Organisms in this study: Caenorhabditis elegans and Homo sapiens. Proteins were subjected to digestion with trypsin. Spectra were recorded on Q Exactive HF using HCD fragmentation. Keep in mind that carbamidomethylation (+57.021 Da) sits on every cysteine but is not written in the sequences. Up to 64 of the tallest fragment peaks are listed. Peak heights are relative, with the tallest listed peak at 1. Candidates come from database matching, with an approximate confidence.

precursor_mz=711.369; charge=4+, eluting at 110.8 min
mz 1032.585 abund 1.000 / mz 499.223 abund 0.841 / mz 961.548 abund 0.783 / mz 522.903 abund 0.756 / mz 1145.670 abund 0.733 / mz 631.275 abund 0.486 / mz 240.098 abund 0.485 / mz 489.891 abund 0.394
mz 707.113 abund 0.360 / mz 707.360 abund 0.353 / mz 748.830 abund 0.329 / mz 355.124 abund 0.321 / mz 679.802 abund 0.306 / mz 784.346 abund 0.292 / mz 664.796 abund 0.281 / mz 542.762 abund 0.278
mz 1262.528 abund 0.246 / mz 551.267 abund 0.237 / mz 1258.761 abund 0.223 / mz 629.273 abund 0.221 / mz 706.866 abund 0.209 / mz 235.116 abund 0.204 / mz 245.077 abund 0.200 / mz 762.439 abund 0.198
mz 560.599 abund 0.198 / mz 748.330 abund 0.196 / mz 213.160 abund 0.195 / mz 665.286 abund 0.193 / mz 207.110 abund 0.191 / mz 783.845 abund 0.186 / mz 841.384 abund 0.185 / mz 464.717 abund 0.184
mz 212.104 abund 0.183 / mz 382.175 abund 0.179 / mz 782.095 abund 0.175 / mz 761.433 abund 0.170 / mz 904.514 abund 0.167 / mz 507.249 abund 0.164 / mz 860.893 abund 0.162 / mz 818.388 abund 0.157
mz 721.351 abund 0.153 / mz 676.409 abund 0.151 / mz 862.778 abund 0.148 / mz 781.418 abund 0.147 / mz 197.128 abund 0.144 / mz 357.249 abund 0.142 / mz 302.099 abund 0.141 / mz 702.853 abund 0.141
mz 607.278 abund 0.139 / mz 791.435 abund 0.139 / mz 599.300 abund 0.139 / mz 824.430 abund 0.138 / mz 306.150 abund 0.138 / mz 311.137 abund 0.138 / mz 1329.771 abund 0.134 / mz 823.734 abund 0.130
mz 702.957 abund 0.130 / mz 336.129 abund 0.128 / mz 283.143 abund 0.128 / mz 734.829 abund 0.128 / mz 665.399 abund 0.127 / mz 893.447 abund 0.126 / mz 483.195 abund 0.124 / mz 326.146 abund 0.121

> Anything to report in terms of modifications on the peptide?
No modifications to list.

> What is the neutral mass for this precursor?
2841.447 Da, which is the difference m/z − 1.00728 multiplied by 4.

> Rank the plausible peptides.
#1 QQDEGVSDRTYPHAIIAGIDRYPLK (confidence 0.99)

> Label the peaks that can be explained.
y9: 1032.59
b9-H2O++: 499.22
y8: 961.55
y10: 1145.67
b11-H2O++: 631.28
b2-NH3: 240.10
precursor-NH3++++: 707.11
precursor-NH3++++ iso1: 707.36
b13-NH3++: 748.83
b3-NH3: 355.12
b12-H2O++: 679.80
b14-NH3++: 784.35
b11-NH3: 1262.53
y11: 1258.76
precursor-H2O++++: 706.87
PH internal: 235.12
DE internal: 245.08
b13-H2O++: 748.33
b14-H2O++: 783.85
y7: 904.51
y5: 676.41
y23+++: 862.78
y21+++: 781.42
y3: 357.25
DEG internal: 302.10
y6: 791.44
y22+++: 824.43
y12: 1329.77
y12++: 665.40

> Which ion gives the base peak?
The peak at m/z 1032.585 comes from y9, that is, the last 9 residues (AGIDRYPLK), charge 1+.

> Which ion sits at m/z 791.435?
m/z 791.435 corresponds to y6, i.e. the last 6 residues (DRYPLK), charge 1+.

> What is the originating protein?
Large ribosomal subunit protein eL27 (rpl-27, P91914, Caenorhabditis elegans), residues 28 to 52.